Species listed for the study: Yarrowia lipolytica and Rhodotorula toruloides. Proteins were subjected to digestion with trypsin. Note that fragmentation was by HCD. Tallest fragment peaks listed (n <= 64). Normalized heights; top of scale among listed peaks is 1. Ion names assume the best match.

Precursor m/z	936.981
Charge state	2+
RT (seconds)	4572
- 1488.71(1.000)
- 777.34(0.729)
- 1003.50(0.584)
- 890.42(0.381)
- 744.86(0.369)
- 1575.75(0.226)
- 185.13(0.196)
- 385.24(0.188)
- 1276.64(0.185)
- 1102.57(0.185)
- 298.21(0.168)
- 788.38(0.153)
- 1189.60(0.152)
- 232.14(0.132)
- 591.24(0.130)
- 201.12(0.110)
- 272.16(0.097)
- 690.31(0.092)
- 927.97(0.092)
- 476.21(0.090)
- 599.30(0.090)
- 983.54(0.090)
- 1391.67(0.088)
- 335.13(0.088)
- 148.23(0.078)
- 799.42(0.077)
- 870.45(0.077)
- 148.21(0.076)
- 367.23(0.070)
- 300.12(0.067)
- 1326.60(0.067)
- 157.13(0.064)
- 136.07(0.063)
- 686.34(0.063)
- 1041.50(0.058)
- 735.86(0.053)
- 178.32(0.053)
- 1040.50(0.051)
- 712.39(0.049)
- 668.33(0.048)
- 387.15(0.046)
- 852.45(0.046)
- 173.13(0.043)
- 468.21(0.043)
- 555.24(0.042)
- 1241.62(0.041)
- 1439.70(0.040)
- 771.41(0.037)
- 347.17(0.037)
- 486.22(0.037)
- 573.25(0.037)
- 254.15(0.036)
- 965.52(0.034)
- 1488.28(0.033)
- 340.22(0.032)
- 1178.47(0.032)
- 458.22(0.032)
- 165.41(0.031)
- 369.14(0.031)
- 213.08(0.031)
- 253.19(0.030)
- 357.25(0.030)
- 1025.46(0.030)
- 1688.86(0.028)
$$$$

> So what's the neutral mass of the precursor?
Neutral mass = 2 × (m/z − 1.00728) = 1871.947 Da.

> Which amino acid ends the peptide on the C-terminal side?
Arginine (R)

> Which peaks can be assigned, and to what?
232.14 (y2 +GR), 347.17 (y3 +D), 476.21 (y4 +E), 591.24 (y5 +D), 690.31 (y6 +V), 777.34 (y7 +S), 890.42 (y8 +I), 1003.50 (y9 +L), 1102.57 (y10 +V), 1189.60 (y11 +S), 1276.64 (y12 +S), 1391.67 (y13 +D), 1488.71 (y14 +P), 744.86 (y14²⁺), 1575.75 (y15 +S), 788.38 (y15²⁺), 185.13 (b2 +LA), 298.21 (b3 +L), 385.24 (b4 +S), 870.45 (b9), 983.54 (b10 +L), 735.86 (y14-H2O²⁺), 367.23 (b4-H2O), 852.45 (b9-H2O), 965.52 (b10-H2O), 157.13 (a2), 357.25 (a4), 927.97 (parent-H2O²⁺), 173.13 (int(LS-CO)), 201.12 (int(LS)), 213.08 (int(PD)), 254.15 (int(ALS-H2O)), 272.16 (int(ALS)), 300.12 (int(SPD)), 387.15 (int(SPDS)), 486.22 (int(PDSSV)), 599.30 (int(PDSSVL))

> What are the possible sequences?
LALSPDSSVLISVDEDGR (almost certain, 99%)

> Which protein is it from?
Putative WD repeat protein (FGENESH: predicted gene_16.119, A0A0K3CRA4, Rhodotorula toruloides), residues 76 to 93 (not unique: other genes encoding it, 2).

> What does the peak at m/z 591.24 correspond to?
The peak at m/z 591.24 comes from y5, that is, the last 5 residues (DEDGR), charge 1+.

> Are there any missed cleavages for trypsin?
It has none.

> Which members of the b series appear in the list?
b2, b3, b4, b9 and b10.